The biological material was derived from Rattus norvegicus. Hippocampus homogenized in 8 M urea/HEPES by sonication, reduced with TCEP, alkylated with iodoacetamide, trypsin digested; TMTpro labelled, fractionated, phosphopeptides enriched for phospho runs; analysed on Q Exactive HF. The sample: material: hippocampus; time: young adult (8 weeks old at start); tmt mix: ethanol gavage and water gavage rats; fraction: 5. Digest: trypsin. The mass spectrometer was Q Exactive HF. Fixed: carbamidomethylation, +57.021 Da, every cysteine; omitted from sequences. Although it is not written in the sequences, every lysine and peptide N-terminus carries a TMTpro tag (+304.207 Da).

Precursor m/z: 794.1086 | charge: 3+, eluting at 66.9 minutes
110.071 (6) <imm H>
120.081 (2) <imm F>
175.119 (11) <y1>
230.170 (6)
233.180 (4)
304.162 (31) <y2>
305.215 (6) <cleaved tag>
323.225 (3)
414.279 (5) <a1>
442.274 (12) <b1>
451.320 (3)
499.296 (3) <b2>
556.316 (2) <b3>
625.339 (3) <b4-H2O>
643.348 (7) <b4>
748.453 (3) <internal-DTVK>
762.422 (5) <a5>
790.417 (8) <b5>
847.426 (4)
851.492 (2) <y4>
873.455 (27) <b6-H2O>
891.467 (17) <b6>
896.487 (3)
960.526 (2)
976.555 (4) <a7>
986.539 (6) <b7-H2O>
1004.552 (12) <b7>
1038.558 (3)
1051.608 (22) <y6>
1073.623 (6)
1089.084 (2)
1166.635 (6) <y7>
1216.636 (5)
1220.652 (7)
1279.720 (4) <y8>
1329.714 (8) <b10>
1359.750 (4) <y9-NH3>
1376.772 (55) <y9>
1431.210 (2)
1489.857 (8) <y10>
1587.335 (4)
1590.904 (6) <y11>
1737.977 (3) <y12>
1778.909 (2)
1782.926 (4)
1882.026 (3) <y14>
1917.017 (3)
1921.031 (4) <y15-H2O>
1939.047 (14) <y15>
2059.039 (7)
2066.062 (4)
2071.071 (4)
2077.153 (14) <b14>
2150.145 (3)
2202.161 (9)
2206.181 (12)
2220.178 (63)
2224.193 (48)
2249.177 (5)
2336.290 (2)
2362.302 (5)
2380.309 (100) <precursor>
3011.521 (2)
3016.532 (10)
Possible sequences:
1) HGGSFTLPLDTVKDER	0.99
Theoretical neutral mass: 2379.3044 Da
Precursor error: -0.2 ppm
Cleavages seen: 13 of 15
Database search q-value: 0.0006
Taxon: Rattus norvegicus
Specificity: one end was not made by the enzyme
Order not fixed by the main ion series: T11-V12, K13-D14